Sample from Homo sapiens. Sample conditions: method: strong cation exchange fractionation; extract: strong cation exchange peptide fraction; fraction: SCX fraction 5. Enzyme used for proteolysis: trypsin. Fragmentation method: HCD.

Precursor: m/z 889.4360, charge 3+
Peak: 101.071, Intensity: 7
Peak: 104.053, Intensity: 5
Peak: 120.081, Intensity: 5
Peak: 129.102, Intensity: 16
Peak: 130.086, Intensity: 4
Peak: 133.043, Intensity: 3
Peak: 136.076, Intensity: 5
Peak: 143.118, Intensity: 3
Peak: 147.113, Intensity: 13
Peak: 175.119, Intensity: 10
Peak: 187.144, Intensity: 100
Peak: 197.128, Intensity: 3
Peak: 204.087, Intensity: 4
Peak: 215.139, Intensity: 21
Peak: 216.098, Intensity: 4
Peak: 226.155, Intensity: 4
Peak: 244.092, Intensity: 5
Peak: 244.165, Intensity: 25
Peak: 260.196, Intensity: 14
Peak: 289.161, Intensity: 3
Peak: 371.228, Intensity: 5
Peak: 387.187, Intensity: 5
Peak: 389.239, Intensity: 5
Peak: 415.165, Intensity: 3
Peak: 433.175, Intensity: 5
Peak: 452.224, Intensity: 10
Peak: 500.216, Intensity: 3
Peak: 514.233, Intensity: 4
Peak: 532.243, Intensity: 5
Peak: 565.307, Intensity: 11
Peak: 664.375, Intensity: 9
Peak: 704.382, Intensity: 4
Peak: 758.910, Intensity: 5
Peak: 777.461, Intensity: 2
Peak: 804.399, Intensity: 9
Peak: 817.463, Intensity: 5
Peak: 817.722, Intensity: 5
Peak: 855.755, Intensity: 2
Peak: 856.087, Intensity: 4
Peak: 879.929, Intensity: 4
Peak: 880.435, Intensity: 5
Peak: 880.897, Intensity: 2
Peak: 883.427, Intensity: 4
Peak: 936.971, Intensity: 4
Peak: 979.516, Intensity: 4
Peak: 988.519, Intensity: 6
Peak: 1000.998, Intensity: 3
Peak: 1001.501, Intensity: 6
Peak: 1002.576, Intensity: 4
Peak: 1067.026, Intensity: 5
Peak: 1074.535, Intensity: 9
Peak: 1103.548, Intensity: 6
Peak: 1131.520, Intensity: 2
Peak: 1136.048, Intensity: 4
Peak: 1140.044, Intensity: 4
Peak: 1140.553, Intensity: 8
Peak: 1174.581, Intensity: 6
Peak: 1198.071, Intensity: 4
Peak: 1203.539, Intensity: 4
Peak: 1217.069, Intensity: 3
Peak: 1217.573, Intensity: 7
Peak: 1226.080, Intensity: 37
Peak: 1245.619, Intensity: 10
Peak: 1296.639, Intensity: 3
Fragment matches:
101.071  immonium Q
104.053  immonium M
120.081  immonium F
129.102  y1-H2O
130.086  y1-NH3
147.113  y1
187.144  a2
197.128  b2-H2O
215.139  b2
216.098  int(QD-CO)
244.092  int(QD)
244.165  a3
260.196  y2
371.228  y3-H2O
387.187  b4
389.239  y3
500.216  b5-H2O
514.233  int(NQDR)
704.382  y6
817.463  y7
817.722  y21+++
883.427  parent-NH3+++
936.971  y16++
1000.998  y17++
1001.501  y17++ iso1
1002.576  y9
1074.535  y18++
1217.069  y21-H2O++
1217.573  y21-NH3++
1226.080  y21++
First choice: TIGDMFQNQDRNQDGKITVDELK at M+1, probability 0.90
PTMs: none | Chemical formula: C111H181N33O41S | From protein: Peptidyl-prolyl cis-trans isomerase FKBP10 (FKBP10, Q96AY3) | Residues whose order the peaks leave open: T1-I2, G3-D4, N8-D14, G15-K16, T18-D20